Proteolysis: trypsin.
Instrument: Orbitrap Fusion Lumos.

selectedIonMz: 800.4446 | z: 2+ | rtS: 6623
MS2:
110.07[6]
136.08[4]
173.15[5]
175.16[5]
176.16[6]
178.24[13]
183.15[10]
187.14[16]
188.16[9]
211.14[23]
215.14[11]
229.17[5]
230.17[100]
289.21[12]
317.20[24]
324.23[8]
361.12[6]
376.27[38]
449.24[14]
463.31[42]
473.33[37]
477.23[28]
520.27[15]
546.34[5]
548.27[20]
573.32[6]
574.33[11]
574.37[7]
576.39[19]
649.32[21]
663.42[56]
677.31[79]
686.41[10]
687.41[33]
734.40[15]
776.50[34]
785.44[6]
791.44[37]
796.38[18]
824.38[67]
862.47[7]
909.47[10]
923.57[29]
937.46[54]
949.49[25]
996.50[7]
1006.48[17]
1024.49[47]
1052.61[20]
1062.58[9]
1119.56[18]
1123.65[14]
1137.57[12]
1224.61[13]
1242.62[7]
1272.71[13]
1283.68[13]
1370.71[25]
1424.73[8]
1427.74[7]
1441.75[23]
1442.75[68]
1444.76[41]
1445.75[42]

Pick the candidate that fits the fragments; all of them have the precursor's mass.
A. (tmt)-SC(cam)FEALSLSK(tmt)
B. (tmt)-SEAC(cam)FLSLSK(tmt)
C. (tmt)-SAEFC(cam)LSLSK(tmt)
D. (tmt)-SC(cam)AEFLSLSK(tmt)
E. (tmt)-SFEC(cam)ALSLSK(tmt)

Answer D: (tmt)-SC(cam)AEFLSLSK(tmt). Matched fragment ions of the b and y series: 14 for A, 14 for B, 12 for C, 18 for D and 12 for E.

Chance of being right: 99%
Fragment annotation:
- 230.17: intact tag
- 289.21: a1
- 317.20: b1
- 361.12: internal C(cam)AE
- 376.27: y1
- 449.24: a2
- 463.31: y2
- 477.23: b2
- 520.27: a3
- 548.27: b3
- 576.39: y3
- 649.32: a4
- 663.42: y4
- 677.31: b4
- 776.50: y5
- 791.44: precursor-H2O²⁺
- 796.38: a5
- 824.38: b5
- 909.47: a6
- 923.57: y6
- 937.46: b6
- 996.50: a7
- 1006.48: b7-H2O
- 1024.49: b7
- 1052.61: y7
- 1119.56: b8-H2O
- 1123.65: y8
- 1137.57: b8
- 1224.61: b9
- 1283.68: y9